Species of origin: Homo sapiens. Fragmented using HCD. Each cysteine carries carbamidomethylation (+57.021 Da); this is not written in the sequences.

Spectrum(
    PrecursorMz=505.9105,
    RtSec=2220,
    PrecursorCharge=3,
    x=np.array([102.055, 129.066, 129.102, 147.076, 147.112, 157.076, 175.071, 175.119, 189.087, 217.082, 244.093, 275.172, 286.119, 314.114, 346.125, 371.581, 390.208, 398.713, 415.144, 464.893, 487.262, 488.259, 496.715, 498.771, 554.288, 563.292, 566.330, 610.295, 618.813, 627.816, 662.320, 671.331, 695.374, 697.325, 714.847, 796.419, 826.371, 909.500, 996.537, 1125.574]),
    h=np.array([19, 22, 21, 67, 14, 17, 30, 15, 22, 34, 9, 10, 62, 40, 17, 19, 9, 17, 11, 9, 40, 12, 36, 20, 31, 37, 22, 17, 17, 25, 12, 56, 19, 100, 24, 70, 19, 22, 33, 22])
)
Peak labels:
102.055 imm. E
129.102 y1-H2O+
147.076 a2+
147.112 y1+
175.071 b2+
189.087 int(SE-CO)
217.082 int(SE)
244.093 b3-H2O+
275.172 y2+
346.125 int(SEE)
398.713 y6++
498.771 y8++
554.288 y9-H2O++
563.292 y9++
566.330 y4+
618.813 y10-H2O++
627.816 y10++
662.320 y11-H2O++
671.331 y11++
695.374 y5+
714.847 y12++
796.419 y6+
909.500 y7+
996.537 y8+
1125.574 y9+
Call: SSSEESITEYKQK
Chance of being right: 99%
Modifications: none
Mass error: -0.2 ppm
Explained intensity: 61%
Protein match: Beta-casein (CSN2, P05814)
Measured neutral mass: 1514.710 Da
Order not shown by the fragments: Y10-K11